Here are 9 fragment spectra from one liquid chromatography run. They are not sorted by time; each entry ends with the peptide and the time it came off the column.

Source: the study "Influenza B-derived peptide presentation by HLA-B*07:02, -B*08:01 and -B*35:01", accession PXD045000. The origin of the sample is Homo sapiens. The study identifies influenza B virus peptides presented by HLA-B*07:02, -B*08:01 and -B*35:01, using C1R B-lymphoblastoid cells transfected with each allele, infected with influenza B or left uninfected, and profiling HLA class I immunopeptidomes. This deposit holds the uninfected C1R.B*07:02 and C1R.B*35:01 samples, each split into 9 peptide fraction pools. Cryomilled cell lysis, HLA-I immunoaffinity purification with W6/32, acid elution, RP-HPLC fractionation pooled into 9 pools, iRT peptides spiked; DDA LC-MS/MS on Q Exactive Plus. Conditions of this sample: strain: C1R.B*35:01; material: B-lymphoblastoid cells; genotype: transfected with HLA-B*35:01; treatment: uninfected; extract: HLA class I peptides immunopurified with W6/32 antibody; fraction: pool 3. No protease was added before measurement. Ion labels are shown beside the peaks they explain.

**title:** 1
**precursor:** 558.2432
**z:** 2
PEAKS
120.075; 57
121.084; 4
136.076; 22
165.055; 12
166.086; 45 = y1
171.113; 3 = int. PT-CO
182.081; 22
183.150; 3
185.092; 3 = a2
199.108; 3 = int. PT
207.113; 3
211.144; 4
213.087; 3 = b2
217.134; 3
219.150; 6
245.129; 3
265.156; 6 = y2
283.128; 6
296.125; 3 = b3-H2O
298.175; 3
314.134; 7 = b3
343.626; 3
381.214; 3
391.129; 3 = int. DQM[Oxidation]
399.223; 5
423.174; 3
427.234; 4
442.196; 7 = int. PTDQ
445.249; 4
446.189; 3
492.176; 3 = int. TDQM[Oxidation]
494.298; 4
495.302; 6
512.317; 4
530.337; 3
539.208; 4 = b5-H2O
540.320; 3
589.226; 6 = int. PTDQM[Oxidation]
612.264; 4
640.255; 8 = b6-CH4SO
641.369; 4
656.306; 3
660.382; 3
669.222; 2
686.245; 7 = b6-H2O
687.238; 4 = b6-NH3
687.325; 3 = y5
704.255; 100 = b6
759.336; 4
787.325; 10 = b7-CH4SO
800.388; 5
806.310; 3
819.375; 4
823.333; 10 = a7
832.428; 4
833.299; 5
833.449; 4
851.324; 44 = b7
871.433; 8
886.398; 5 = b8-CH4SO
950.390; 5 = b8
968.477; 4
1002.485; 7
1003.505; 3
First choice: DPTDQM[Oxidation]FVF (99%)
Recorded at 74.7 min

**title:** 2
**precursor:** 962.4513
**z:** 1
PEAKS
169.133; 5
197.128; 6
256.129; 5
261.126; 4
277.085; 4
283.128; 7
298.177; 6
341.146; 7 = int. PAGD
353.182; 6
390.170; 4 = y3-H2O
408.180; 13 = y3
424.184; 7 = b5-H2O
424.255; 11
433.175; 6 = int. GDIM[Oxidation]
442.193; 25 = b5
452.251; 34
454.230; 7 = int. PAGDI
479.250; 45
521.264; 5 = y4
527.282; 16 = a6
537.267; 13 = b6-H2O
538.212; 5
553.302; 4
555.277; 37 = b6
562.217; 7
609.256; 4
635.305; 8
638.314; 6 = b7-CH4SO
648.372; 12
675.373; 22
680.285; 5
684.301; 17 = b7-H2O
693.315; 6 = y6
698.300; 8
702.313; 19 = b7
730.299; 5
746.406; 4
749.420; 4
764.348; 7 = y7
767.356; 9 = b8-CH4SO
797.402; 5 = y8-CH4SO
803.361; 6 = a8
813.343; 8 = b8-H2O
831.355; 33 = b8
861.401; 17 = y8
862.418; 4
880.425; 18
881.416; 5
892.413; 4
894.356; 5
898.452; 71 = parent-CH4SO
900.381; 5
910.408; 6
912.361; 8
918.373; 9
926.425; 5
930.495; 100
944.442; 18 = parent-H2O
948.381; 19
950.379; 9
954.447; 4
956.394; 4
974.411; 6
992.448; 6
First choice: TPAGDIM[Oxidation]EL (99%)
Recorded at 48.4 min

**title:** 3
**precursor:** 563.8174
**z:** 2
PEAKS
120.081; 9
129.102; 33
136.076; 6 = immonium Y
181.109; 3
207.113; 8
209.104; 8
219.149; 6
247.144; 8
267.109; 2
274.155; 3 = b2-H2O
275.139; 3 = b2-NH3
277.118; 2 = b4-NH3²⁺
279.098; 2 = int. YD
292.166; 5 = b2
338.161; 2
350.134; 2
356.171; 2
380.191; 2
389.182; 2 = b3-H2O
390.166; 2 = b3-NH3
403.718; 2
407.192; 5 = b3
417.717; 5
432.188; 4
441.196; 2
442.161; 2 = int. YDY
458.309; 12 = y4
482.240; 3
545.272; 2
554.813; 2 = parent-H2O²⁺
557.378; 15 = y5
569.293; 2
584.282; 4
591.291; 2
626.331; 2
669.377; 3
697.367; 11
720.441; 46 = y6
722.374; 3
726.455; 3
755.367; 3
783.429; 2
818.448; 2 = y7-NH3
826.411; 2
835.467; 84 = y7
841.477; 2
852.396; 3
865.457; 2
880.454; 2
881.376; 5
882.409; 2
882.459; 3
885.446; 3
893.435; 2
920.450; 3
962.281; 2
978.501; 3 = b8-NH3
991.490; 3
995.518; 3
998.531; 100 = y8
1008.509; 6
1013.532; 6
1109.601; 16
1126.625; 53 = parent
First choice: KYDYVGRLL (99%)
Probable co-eluting peptide: HAFVELHEF/2 at m/z 564.78, with 209.104 [b2], 356.171 [b3], 432.188 [y3], 545.272 [y4], 584.282 [b5], 697.367 [b6], 920.450 [y7], 991.490 [y8]
Recorded at 48.4 min

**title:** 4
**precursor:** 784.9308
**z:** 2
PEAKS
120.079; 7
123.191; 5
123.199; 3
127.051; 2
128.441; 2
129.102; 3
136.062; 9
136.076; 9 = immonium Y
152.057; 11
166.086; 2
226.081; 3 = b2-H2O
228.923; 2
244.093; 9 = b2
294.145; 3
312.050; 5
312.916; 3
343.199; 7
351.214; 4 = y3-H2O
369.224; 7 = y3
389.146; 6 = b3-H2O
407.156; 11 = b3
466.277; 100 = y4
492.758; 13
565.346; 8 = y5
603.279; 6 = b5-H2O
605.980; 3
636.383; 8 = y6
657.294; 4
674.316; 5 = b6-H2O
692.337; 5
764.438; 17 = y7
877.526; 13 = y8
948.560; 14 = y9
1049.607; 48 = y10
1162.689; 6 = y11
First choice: ENYITALQAVPPRP (99%)
Recorded at 56.9 min

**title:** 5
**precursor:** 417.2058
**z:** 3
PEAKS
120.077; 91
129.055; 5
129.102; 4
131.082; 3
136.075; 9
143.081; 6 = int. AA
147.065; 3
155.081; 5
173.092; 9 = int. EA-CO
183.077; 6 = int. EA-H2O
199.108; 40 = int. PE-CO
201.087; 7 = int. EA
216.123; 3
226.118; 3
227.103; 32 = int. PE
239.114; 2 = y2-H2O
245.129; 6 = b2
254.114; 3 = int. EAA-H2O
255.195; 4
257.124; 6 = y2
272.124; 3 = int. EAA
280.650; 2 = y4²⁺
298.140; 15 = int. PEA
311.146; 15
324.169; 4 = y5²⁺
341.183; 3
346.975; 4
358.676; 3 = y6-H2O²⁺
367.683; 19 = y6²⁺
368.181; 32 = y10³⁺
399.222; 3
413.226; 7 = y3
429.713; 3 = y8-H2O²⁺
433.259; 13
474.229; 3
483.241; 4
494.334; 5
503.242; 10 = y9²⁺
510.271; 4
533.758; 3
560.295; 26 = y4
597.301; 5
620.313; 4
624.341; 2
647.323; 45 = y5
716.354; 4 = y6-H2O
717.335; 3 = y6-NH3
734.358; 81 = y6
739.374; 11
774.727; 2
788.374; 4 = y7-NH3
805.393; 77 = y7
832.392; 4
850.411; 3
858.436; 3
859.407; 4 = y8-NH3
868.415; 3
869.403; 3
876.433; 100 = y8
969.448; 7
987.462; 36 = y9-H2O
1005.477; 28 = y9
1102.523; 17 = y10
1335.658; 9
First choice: FPEAASSFRTH (99%)
Recorded at 33.2 min

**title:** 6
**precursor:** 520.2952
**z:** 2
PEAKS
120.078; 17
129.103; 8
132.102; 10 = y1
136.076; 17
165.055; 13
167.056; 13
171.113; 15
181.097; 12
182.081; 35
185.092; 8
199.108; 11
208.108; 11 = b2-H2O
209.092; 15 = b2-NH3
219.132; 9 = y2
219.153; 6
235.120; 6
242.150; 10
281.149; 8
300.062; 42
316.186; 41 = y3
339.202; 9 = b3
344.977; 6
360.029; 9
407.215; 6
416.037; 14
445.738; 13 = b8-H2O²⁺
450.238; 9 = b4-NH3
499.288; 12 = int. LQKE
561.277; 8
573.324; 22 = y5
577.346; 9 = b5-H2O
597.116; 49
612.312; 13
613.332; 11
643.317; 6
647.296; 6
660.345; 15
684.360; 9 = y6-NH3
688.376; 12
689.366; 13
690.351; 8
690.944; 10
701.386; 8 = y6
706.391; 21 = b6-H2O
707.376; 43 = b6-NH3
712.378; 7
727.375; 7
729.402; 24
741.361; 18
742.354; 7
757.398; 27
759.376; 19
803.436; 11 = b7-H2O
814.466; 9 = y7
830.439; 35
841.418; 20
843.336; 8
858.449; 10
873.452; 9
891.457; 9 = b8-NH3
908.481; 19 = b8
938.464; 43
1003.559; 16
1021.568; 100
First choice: QPLQKEPSL (99%)
Probable co-eluting peptide: TPNNGKFVY/2 at m/z 520.27, with 182.081 [y1], 199.108 [b2], 281.149 [y2], 612.312 [b6], 613.332 [y5], 727.375 [y6], 759.376 [b7], 841.418 [y7], 858.449 [b8]
Recorded at 32.2 min

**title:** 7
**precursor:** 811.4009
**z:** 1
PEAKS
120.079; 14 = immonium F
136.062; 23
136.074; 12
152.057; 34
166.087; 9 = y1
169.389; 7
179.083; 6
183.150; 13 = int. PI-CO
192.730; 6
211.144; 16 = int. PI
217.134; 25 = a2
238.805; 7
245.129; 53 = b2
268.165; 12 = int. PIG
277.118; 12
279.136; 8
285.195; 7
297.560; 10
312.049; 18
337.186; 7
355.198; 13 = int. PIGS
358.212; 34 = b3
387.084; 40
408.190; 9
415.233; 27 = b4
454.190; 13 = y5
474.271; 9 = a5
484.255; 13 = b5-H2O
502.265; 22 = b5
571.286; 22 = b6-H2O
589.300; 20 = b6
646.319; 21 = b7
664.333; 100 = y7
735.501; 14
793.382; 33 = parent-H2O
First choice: FPIGSSGF (99%)
Recorded at 62.2 min

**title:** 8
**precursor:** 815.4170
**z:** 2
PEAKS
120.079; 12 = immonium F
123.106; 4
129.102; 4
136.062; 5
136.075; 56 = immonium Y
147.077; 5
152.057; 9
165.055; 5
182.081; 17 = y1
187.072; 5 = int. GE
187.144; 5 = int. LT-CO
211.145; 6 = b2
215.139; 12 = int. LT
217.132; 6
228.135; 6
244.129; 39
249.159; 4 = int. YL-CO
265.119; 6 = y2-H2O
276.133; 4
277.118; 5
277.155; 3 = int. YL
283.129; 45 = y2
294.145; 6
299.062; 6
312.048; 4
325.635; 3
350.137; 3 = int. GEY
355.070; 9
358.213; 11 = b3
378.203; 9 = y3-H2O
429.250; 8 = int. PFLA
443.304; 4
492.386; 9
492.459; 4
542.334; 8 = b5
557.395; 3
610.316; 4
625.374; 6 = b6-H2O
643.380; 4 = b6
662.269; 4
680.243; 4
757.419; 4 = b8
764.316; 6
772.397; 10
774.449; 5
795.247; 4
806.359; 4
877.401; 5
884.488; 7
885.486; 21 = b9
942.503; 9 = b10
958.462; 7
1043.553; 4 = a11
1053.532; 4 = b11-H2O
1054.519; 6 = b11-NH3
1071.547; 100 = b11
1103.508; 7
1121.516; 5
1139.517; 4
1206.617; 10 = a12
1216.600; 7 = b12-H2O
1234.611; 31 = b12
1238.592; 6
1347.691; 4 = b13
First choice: IPFLATGGQGEYLTY (98%)
Recorded at 74.8 min

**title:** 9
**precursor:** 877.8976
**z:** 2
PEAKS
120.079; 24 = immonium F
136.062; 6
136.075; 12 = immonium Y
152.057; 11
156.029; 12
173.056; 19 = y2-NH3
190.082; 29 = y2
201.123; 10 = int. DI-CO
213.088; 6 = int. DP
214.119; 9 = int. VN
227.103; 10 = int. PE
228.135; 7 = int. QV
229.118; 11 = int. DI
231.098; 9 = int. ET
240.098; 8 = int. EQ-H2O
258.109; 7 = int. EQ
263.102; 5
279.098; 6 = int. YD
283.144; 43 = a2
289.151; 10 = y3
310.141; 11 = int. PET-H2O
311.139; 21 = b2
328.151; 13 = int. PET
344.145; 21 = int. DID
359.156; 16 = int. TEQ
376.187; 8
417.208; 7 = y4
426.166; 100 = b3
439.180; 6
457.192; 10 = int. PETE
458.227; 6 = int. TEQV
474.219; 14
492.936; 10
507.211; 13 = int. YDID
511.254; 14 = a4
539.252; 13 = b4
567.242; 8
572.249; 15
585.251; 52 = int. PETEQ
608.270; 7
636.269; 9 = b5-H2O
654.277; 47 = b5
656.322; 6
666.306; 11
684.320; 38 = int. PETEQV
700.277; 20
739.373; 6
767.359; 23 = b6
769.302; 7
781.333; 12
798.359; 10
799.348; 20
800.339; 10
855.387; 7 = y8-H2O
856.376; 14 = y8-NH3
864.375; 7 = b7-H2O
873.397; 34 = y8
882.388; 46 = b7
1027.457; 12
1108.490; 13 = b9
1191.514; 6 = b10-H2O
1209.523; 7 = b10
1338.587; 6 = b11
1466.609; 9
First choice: FYDIDLDPETEQVNG (99%)
Recorded at 70.8 min